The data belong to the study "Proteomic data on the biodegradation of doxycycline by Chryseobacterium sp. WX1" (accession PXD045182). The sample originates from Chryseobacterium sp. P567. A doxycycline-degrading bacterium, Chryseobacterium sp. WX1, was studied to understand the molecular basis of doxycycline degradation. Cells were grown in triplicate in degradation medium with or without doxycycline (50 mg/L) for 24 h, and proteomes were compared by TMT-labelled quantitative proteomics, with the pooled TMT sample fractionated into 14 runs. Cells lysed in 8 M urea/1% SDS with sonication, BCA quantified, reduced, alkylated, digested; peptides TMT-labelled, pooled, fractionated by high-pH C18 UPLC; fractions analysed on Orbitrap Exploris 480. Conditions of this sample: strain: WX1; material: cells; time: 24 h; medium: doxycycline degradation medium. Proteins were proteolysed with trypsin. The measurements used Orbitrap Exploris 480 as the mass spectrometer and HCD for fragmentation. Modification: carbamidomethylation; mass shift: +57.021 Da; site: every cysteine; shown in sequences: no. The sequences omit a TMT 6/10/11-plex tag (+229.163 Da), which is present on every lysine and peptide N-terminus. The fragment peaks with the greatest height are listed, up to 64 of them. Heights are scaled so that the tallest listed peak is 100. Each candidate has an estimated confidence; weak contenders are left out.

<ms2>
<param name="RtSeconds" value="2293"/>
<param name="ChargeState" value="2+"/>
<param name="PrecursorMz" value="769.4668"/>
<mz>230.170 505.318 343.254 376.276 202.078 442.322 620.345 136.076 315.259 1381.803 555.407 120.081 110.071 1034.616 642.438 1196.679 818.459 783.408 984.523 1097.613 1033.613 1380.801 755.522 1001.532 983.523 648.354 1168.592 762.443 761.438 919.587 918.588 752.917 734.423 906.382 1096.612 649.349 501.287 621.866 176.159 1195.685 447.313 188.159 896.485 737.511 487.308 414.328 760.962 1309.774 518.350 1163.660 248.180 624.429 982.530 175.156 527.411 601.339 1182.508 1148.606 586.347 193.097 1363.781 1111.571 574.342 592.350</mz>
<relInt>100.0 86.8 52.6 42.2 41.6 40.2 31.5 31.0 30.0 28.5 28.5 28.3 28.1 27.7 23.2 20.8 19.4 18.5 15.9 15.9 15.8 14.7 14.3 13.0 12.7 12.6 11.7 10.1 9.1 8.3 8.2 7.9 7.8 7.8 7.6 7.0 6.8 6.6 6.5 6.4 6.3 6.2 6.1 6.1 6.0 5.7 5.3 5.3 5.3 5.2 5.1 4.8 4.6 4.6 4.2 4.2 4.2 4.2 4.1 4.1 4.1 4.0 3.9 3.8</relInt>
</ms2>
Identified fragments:
376.276 y1
505.318 y2
620.345 y3
783.408 y4
896.485 y5
983.523 y6
1096.612 y7
1195.685 y8
343.254 b1
442.322 b2
555.407 b3
642.438 b4
755.522 b5
918.588 b6
1033.613 b7
487.308 y2-H2O
624.429 b4-H2O
737.511 b5-H2O
315.259 a1
414.328 a2
527.411 a3
136.076 imm Y
230.170 tag ion
919.587 b6 isotope
Candidate: IVLSLYN[Deamidated]EK 0.99
Theoretical neutral mass: 1536.9169 Da | Precursor error: +1.4 ppm | Backbone bonds with an ion: 8 of 8 | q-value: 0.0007 | Order not shown by the fragments: none